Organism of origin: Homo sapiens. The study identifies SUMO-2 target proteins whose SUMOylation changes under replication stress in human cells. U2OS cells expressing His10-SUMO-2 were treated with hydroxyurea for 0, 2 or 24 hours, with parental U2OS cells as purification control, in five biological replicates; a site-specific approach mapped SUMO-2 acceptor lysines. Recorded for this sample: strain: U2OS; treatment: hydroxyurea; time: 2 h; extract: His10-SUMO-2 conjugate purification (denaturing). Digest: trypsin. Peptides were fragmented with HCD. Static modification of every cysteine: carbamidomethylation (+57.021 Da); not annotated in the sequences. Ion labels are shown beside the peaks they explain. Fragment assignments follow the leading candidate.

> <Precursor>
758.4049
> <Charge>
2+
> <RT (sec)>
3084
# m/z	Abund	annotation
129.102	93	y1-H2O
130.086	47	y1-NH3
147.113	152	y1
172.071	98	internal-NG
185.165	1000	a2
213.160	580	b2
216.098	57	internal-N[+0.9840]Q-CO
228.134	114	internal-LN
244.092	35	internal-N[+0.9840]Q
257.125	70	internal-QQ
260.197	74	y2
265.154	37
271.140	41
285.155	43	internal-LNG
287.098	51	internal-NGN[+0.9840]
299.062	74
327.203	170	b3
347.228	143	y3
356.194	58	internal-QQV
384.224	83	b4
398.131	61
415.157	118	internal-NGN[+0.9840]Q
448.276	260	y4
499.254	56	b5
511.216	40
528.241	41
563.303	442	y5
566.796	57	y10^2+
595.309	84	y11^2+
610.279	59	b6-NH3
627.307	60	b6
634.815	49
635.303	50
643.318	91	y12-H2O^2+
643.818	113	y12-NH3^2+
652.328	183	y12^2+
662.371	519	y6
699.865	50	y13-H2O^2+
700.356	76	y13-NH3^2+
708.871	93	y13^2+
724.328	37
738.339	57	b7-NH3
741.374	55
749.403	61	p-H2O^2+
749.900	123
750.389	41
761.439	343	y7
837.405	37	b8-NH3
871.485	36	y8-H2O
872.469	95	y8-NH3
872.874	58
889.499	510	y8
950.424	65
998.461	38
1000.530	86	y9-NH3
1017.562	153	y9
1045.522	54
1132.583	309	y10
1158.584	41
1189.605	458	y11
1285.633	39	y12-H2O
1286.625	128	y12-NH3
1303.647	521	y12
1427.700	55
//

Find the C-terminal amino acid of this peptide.
K (lysine).

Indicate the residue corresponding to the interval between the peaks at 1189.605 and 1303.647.
Gap of 114.042 observed, consistent with residue mass 114.043 for asparagine (N).

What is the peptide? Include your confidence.
VLNGN[+0.9840]QQVVDTSLK, firm

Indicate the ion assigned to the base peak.
The peak at m/z 185.165 is assigned to a2, which represents the first 2 residues (VL), charge 1+, minus CO.

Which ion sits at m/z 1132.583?
The ion observed at m/z 1132.583 is y10. It represents the last 10 residues (NQQVVDTSLK), charge 1+.

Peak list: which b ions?
b2, b3, b4, b5 and b6.

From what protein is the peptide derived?
FMR1-interacting protein NUFIP2 (NUFIP2, Q7Z417), residues 123 to 136.